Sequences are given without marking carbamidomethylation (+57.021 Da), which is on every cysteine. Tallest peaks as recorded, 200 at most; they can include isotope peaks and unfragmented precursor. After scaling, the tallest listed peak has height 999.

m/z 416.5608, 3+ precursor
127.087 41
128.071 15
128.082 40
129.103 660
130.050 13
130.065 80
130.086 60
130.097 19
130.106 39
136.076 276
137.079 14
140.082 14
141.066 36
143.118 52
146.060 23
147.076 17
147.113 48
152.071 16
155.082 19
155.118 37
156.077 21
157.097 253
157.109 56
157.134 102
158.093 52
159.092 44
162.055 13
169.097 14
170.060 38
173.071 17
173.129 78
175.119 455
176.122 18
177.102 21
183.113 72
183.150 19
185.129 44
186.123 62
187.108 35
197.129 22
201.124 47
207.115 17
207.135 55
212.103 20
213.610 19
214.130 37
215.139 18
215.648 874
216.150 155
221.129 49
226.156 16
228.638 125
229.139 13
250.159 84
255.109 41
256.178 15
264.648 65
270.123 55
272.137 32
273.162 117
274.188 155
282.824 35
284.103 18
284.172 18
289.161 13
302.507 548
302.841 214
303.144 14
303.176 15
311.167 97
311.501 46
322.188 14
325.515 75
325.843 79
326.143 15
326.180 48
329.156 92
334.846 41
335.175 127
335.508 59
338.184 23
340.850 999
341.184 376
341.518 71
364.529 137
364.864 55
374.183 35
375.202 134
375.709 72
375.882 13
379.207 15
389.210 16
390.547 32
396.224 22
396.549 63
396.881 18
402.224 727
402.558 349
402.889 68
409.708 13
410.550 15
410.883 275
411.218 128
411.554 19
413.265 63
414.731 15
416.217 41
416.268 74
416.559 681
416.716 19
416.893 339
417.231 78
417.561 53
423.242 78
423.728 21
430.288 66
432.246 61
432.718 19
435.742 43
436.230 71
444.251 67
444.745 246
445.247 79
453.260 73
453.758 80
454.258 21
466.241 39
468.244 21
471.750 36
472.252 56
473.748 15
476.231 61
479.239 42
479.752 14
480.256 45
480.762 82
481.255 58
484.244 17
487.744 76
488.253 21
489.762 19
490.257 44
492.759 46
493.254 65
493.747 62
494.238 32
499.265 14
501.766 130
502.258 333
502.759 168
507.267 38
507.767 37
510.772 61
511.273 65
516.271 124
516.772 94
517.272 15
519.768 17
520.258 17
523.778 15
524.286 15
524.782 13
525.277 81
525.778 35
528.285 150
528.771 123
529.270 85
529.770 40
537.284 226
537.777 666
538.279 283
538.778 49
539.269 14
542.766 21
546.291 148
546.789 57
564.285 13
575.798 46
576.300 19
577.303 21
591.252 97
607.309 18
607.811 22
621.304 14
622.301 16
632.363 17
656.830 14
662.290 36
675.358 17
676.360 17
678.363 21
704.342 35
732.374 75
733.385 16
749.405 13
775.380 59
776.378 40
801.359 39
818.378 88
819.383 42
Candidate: RGGRTM[Oxidation]AITP[Oxidation]R
Reliability: 45%
Lower-ranked matches: another sequence or form (55%)
Measured neutral mass: 1246.661 Da
What each peak is: 136.076: y2-NH3(2+); 157.109: y1-H2O; 158.093: y1-NH3; 175.119: y1; 176.122: y1 isotope; 214.130: b2; 264.648: b5(2+); 364.529: y10(3+); 364.864: y10(3+) isotope; 389.210: y3; 410.550: precursor-H2O(3+); 410.883: precursor-NH3(3+); 411.218: precursor-NH3(3+) isotope; 411.554: precursor-NH3(3+) 2nd isotope; 416.559: precursor(3+); 416.893: precursor(3+) isotope; 417.231: precursor(3+) 2nd isotope; 471.750: b9-H2O(2+); 472.252: b9-NH3(2+); 476.231: int(RTM[Oxidation]A); 480.256: y8-H2O(2+); 480.762: b9(2+); 511.273: b5-NH3; 528.285: b10-H2O(2+); 528.771: b10-NH3(2+); 529.270: b10-NH3(2+) isotope; 529.770: b10-NH3(2+) 2nd isotope; 537.284: b10(2+); 537.777: y10-NH3(2+); 538.279: y10-NH3(2+) isotope; 538.778: y10-NH3(2+) 2nd isotope; 546.291: y10(2+); 546.789: y10(2+) isotope

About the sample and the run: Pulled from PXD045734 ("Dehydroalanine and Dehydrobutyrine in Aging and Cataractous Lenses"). The sample material stems from Homo sapiens. Recorded for this sample: material: lens fiber cells; extract: urea-insoluble fraction; lens region: outer nucleus. Enzyme: trypsin. The mass spectrometer used was Q Exactive, with HCD as the fragmentation method.